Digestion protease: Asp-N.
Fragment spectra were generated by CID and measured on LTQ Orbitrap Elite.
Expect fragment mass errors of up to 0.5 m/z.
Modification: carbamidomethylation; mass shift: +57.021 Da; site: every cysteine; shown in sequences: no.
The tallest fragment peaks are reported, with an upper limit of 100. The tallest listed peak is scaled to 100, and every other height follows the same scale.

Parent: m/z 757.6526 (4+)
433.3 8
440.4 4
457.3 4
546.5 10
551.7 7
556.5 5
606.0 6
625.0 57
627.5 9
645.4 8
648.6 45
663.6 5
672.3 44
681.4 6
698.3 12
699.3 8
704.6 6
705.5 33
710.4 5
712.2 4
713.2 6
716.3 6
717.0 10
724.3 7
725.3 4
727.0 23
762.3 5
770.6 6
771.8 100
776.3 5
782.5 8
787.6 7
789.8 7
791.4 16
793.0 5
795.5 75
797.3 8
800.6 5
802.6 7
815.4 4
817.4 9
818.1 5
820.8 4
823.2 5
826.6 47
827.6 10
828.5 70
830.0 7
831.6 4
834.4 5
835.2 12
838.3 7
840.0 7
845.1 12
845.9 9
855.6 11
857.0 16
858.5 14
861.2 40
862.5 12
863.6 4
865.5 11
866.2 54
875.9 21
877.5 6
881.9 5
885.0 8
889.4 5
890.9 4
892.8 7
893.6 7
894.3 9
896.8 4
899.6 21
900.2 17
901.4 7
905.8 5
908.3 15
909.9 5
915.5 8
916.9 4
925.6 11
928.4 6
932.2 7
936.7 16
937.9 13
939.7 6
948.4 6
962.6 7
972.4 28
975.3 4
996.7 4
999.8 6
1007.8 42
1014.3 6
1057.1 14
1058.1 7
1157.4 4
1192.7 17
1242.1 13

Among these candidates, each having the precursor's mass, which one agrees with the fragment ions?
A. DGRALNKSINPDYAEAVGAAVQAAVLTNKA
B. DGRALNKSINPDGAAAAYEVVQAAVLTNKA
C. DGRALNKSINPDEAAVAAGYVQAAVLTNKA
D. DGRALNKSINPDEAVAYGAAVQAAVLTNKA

Which one? D, DGRALNKSINPDEAVAYGAAVQAAVLTNKA.

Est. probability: 0.99
Peak annotations: 433.3 is y4, 546.5 is y5, 625.0 is b18^3, 627.5 is b6 or y6-18, 645.4 is y6, 648.6 is b19^3, 672.3 is b20^3, 698.3 is y7-18, 771.8 is b23^3, 791.4 is b15^2, 817.4 is b16-18^2, 826.6 is b16^2, 828.5 is b25^3, 866.2 is b26^3, 908.3 is b17^2, 915.5 is y9, 936.7 is b18^2, 972.4 is b19^2, 1007.8 is b20^2, 1057.1 is b21^2, 1242.1 is b25^2